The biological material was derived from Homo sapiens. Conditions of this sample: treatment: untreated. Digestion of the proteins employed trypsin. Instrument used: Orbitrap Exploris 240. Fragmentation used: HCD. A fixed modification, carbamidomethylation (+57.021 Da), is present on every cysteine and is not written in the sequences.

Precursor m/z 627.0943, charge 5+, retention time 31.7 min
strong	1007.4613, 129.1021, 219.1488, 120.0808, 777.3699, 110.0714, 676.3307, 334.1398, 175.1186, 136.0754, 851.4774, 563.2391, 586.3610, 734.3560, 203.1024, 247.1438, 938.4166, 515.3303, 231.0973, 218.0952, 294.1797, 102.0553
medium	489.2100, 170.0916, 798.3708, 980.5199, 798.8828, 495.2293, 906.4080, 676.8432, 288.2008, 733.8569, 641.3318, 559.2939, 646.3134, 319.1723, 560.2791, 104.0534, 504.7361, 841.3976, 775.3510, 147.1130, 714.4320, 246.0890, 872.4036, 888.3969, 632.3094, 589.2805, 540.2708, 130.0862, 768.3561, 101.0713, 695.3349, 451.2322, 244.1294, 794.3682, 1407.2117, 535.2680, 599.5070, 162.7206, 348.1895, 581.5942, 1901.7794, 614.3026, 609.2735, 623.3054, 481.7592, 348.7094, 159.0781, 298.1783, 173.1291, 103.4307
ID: NMKDAKDKLESEM(ox)EDAYHEHQANLLR [almost certain]
Molecular formula: C130H207N39O47S2
Calculated mass: 3130.4448 Da
Error: -3.1 ppm
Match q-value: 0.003
Protein: Splicing factor, proline- and glutamine-rich (SFPQ, P23246)
Neutral mass: 3130.435 Da
Order not fixed by the main ion series: N1-M2, K3-D4, A5-E12, A16-Y17, N23-L24
Assigned peaks: 101.0713 immonium Q, 102.0553 immonium E, 104.0534 immonium M, 110.0714 immonium H, 136.0754 immonium Y, 175.1186 y1, 218.0952 a2, 246.0890 b2, 288.2008 y2, 451.2322 y11^3+, 481.7592 y8-H2O^2+, 489.2100 b4, 515.3303 y4, 559.2939 y9^2+, 581.5942 y14^3+, 586.3610 y5, 632.3094 y10-NH3^2+, 695.3349 b12^2+, 714.4320 y6, 733.8569 y12^2+, 734.3560 y12^2+ M+1, 798.3708 y13^2+, 851.4774 y7, 980.5199 y8